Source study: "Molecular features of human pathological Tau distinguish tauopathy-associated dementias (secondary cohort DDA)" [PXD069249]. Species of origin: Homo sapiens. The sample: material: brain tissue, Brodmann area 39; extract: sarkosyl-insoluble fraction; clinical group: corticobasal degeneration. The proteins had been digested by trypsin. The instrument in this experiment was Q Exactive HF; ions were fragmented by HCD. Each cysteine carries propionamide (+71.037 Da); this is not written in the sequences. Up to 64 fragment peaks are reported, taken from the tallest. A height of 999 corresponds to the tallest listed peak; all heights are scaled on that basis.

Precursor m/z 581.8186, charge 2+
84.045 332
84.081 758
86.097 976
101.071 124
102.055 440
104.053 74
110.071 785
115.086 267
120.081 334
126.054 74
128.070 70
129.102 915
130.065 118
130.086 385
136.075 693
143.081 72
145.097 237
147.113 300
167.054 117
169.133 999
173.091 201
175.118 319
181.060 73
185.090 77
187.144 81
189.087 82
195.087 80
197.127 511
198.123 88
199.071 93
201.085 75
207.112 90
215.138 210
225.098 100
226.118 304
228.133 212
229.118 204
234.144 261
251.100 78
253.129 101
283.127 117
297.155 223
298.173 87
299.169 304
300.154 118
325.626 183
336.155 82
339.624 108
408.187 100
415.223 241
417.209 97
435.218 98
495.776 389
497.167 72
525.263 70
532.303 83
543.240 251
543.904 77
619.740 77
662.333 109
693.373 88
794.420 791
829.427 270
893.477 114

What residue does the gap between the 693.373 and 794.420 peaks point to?
The separation is 101.047, consistent with threonine (T) at residue mass 101.048.

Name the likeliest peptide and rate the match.
TAPVTTTSAVSK
Est. probability: 99%
Close rivals: none close

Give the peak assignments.
129.102,y1-H2O
794.420,y8
84.081,immonium K-NH3
495.776,y10++
130.086,y1-NH3
147.113,y1
234.144,y2
145.097,a2
173.091,b2
693.373,y7

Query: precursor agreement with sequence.
A theoretical m/z of 581.8193 puts the error at -1.3 ppm.

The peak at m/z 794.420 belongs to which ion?
The ion y8 gives the peak at m/z 794.420; it corresponds to the last 8 residues (TTTSAVSK), charge 1+.

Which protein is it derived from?
Protein piccolo (PCLO, Q9Y6V0), residues 663 to 674.